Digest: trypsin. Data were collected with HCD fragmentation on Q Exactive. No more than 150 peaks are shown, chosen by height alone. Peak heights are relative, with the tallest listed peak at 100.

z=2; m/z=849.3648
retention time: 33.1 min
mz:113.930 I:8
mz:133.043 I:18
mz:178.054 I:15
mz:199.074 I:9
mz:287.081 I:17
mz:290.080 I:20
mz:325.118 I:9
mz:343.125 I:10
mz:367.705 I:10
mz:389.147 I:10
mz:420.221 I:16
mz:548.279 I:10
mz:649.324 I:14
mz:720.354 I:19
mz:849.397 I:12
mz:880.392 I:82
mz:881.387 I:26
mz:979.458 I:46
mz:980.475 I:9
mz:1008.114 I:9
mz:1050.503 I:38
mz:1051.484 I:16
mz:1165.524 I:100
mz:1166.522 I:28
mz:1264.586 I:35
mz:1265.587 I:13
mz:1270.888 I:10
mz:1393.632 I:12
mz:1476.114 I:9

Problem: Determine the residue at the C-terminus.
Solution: Arginine (R)

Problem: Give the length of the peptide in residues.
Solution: Peptide length = 16 residues.

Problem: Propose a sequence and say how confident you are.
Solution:
- GSC[+57.0215]EVDAVC[+57.0215]ATQSGTR | very high, 99%

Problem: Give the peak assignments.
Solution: 1165.524: y11, 880.392: y8, 979.458: y9, 1050.503: y10, 1264.586: y12, 1166.522: y11 M+1, 290.080: int(C[+57.0215]E), 720.354: y7, 133.043: Imm-C(cam), 287.081: b3-H2O, 420.221: y4, 649.324: y6, 1265.587: y12 M+1, 1393.632: y13, 548.279: y5, 389.147: int(C[+57.0215]EV)